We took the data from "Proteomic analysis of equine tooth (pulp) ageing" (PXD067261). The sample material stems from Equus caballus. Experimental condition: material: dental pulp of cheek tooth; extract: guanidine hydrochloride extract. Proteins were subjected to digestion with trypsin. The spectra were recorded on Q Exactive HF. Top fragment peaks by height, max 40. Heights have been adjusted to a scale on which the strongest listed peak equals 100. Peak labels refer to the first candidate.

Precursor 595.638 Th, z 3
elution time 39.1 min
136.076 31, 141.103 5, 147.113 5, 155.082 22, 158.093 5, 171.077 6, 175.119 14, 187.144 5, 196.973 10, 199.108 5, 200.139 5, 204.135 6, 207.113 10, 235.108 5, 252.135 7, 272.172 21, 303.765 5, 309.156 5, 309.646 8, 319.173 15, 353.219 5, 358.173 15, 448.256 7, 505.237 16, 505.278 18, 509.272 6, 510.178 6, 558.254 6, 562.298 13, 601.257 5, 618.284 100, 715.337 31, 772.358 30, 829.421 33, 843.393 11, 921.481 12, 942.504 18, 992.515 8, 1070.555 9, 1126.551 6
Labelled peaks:
m/z 175.119: y1
m/z 319.173: y3
m/z 505.237: y5
m/z 618.284: y6
m/z 309.646: y6++
m/z 715.337: y7
m/z 358.173: y7++
m/z 772.358: y8
m/z 843.393: y9
m/z 1126.551: y12
m/z 155.082: b2
m/z 252.135: b3
m/z 309.156: b4
m/z 505.278: b6
m/z 562.298: b7
m/z 829.421: b10
m/z 942.504: b11
m/z 1070.555: b13
m/z 158.093: y1-NH3
m/z 601.257: y6-NH3
m/z 171.077: int(P[Oxidation]G)
m/z 448.256: int(PPGPV)
m/z 509.272: int(PP[Oxidation]GLAG)
Proposed peptide: GPPGPVGPP[Oxidation]GLAGPP[Oxidation]GESGR [70%]